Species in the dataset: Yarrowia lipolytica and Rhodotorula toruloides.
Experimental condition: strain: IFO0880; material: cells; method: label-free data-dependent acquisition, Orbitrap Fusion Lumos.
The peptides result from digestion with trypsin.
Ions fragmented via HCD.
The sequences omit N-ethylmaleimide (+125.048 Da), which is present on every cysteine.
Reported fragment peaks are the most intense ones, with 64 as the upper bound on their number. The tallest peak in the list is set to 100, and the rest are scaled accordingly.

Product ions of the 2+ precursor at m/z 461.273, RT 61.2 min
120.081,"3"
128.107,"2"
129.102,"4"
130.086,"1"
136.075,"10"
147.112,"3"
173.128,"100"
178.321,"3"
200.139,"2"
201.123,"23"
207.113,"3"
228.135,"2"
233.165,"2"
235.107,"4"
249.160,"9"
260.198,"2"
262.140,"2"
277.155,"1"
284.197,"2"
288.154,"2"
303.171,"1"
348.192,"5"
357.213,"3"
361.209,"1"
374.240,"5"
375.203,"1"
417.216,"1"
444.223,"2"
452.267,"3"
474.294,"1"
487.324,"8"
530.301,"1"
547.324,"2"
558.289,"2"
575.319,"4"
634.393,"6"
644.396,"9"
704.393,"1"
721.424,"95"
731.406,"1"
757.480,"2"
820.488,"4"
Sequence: TVSFLNIK
Conf.: high
PTMs: none
Molecular formula: C43H72N10O12
Residues whose order the peaks leave open: none
Fragment ions: 120.081 immonium F | 129.102 y1-H2O | 130.086 y1-NH3 | 147.112 y1 | 173.128 a2 | 200.139 LN-CO internal | 201.123 b2 | 207.113 SF-CO internal | 228.135 LN internal | 235.107 SF internal | 260.198 y2 | 288.154 b3 | 348.192 SFL internal | 357.213 y3-NH3 | 361.209 y6++ | 374.240 y3 | 375.203 FLN internal | 417.216 b4-H2O | 452.267 precursor-H2O++ | 487.324 y4 | 530.301 b5-H2O | 634.393 y5 | 704.393 y6-NH3 | 721.424 y6 | 820.488 y7